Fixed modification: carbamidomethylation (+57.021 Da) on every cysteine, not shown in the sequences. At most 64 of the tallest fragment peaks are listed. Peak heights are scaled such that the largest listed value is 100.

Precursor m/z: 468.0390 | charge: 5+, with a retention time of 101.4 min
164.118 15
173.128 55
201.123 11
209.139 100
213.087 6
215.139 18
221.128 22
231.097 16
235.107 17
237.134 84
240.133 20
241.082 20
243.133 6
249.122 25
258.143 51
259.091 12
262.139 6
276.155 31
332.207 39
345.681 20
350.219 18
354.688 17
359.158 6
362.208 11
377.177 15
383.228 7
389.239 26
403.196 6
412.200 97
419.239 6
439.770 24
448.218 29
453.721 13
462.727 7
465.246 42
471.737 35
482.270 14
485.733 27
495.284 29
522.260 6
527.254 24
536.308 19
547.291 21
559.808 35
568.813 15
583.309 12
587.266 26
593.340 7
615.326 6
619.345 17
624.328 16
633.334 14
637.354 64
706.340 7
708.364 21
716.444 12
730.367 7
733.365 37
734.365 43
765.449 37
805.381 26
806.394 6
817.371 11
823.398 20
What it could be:
1. HVLDKDDFTEEELKTFIEK: 0.99
Calculated monoisotopic mass: 2335.1584 Da
Share of listed intensity explained: 72%
Bond coverage: 15 of 18
From protein: Protein disulfide-isomerase (MEDL_18638, A0A8S3RB33)
Protein positions: 346-364
Protein's organism: Mytilus edulis
Peak assignments: 209.139 = a2, 412.200 = b7++, 237.134 = b2, 637.354 = y5, 258.143 = y2-H2O, 465.246 = b4, 332.207 = b3-H2O, 765.449 = y6, 559.808 = y9-H2O++, 276.155 = y2, 495.284 = y8-H2O++, 485.733 = b8++, 389.239 = y3, 805.381 = b7-H2O, 249.122 = internal FT, 527.254 = b9-H2O++, 439.770 = y7++, 221.128 = internal FT-CO, 708.364 = b6, 241.082 = internal EE-H2O, 823.398 = b7, 345.681 = b6-H2O++, 536.308 = y4, 215.139 = internal EL-CO, 350.219 = b3, 354.688 = b6++, 619.345 = y5-H2O, 624.328 = y10-H2O++, 231.097 = internal TE, 568.813 = y9++, 633.334 = y10++, 259.091 = internal EE, 362.208 = internal TFI, 593.340 = b5, 383.228 = y6++, 243.133 = internal EL, 403.196 = b7-H2O++, 213.087 = internal TE-H2O, 359.158 = internal DKD, 806.394 = y13-NH3++

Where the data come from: Organism(s): Mytilus edulis. Recorded for this sample: material: digestive gland mitochondria; extract: phosphoprotein enrichment; treatment: hypoxia-reoxygenation (10 min anoxia, 15 min reoxygenation). Proteolysis was carried out with trypsin. These spectra were measured on Q Exactive.